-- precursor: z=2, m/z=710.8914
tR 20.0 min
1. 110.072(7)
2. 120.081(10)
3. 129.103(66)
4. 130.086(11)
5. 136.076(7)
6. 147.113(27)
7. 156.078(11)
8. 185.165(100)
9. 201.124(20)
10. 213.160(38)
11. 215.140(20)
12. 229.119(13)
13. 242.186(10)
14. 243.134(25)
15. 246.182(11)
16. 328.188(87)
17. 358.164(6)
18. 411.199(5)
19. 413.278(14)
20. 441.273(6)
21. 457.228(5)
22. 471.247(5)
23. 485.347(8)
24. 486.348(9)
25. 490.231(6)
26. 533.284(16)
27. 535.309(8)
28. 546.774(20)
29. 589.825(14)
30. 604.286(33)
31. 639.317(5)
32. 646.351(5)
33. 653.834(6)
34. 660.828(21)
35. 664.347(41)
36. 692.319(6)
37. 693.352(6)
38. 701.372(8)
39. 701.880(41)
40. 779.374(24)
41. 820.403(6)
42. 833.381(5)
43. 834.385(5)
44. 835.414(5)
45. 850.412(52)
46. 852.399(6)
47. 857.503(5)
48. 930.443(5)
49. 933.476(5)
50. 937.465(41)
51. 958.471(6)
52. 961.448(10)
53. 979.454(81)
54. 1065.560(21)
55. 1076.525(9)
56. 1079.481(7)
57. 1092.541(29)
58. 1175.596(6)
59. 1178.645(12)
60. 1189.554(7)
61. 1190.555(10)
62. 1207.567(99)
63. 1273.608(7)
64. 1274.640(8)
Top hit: EILKGNYEEVVK
Probability: 99%
PTMs: none
Chemical formula: C64H105N15O21
Mass error: +5.1 ppm
Explained intensity: 35%
Bonds covered: 6 of 11
From protein: Probable tRNA pseudouridine synthase D 1 (truD1, Q6M1A3)
Organism: Methanococcus maripaludis
Neutral mass: 1419.768 Da
Identified fragments:
1. 110.072(7) (?)
2. 120.081(10) (?)
3. 129.103(66) (y1-H2O)
4. 130.086(11) (y1-NH3)
5. 136.076(7) (immonium Y)
6. 147.113(27) (y1)
7. 156.078(11) (?)
8. 185.165(100) (?)
9. 201.124(20) (?)
10. 213.160(38) (?)
11. 215.140(20) (a2)
12. 229.119(13) (?)
13. 242.186(10) (?)
14. 243.134(25) (b2)
15. 246.182(11) (y2)
16. 328.188(87) (int. EVV)
17. 358.164(6) (int. EEV)
18. 411.199(5) (?)
19. 413.278(14) (?)
20. 441.273(6) (?)
21. 457.228(5) (int. EEVV)
22. 471.247(5) (?)
23. 485.347(8) (?)
24. 486.348(9) (?)
25. 490.231(6) (?)
26. 533.284(16) (y9^2)
27. 535.309(8) (?)
28. 546.774(20) (?)
29. 589.825(14) (y10^2)
30. 604.286(33) (?)
31. 639.317(5) (?)
32. 646.351(5) (?)
33. 653.834(6) (?)
34. 660.828(21) (?)
35. 664.347(41) (?)
36. 692.319(6) (?)
37. 693.352(6) (?)
38. 701.372(8) (?)
39. 701.880(41) (prec-H2O^2)
40. 779.374(24) (?)
41. 820.403(6) (?)
42. 833.381(5) (?)
43. 834.385(5) (?)
44. 835.414(5) (?)
45. 850.412(52) (?)
46. 852.399(6) (?)
47. 857.503(5) (?)
48. 930.443(5) (?)
49. 933.476(5) (?)
50. 937.465(41) (y8)
51. 958.471(6) (?)
52. 961.448(10) (?)
53. 979.454(81) (?)
54. 1065.560(21) (y9)
55. 1076.525(9) (b9)
56. 1079.481(7) (?)
57. 1092.541(29) (?)
58. 1175.596(6) (b10)
59. 1178.645(12) (y10)
60. 1189.554(7) (?)
61. 1190.555(10) (?)
62. 1207.567(99) (?)
63. 1273.608(7) (?)
64. 1274.640(8) (?)

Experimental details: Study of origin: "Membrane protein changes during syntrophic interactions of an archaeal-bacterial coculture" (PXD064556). Species listed for the study: Nitratidesulfovibrio vulgaris str. Hildenborough and Methanococcus maripaludis S2. Conditions of this sample: treatment: monoculture; material: whole cells; medium: CCMA medium, anaerobic, 37 °C; time: stationary phase. Digestion was done with trypsin. Data were collected with HCD fragmentation on Orbitrap Exploris 480.